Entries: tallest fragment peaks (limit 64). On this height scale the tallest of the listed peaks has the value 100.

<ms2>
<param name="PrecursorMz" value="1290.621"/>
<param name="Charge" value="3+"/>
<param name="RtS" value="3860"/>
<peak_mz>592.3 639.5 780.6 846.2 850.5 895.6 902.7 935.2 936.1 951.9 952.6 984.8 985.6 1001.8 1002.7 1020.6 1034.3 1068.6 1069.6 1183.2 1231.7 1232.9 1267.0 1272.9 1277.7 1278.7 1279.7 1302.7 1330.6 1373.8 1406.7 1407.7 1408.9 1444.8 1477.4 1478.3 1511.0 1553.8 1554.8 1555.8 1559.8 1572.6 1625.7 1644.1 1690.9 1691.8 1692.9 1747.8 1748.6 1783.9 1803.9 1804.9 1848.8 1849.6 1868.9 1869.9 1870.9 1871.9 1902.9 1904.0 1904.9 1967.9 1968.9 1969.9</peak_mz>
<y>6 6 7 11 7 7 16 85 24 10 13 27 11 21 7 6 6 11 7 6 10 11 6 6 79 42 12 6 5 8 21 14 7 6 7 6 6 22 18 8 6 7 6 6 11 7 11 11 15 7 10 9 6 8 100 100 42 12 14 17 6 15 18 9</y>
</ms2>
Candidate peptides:
  YDEPLSHLIYAAADMIVVPSMFEPC[+57.0215]GLTQMIAMR, almost certain
Modified residues: carbamidomethylation on C25
Molecular formula: C172H269N41O50S5
Calculated monoisotopic mass: 3868.8371 Da
Share of listed intensity explained: 74%
Bond coverage: 16 of 33
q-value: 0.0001
Order taken from the database: Y1-I9, P19-M21, P24-C25, G26-L27, T28-I31, A32-R34
Fragment annotation: 850.5 [y7] | 1020.6 [y9 +GL] | 1277.7 [y11 +PC[+57.0215]] | 639.5 [y11^2+] | 1406.7 [y12 +E] | 1553.8 [y13 +F] | 1868.9 [y16 +PSM] | 935.2 [y16^2+] | 1967.9 [y17 +V] | 984.8 [y17^2+] | 1034.3 [y18^2+ +V] | 1068.6 [b9] | 1231.7 [b10 +Y] | 1302.7 [b11 +A] | 1373.8 [b12 +A] | 1444.8 [b13 +A] | 1559.8 [b14 +D] | 780.6 [b14^2+] | 846.2 [b15^2+ +M] | 1803.9 [b16 +I] | 902.7 [b16^2+] | 1902.9 [b17 +V] | 951.9 [b17^2+] | 1001.8 [b18^2+ +V] | 1232.9 [b22^2+] | 1511.0 [b27^2+] | 1747.8 [b31^2+] | 1690.9 [b15 or b30^2+] | 1069.6 [b9 isotope] | 1278.7 [y11 isotope] | 1407.7 [y12 isotope] | 1554.8 [y13 isotope] | 1804.9 [b16 isotope] | 1869.9 [y16 isotope] | 1904.0 [b17 isotope] | 1968.9 [y17 isotope]

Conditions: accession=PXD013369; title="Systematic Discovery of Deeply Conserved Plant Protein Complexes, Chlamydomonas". Source organism: Chlamydomonas reinhardtii. Recorded for this sample: run type: fraction series; material: whole cells; fraction: 50. Digestion was done with trypsin. Precursor fragmentation: CID. Low-resolution MS/MS; allow 0.5 m/z on fragment masses.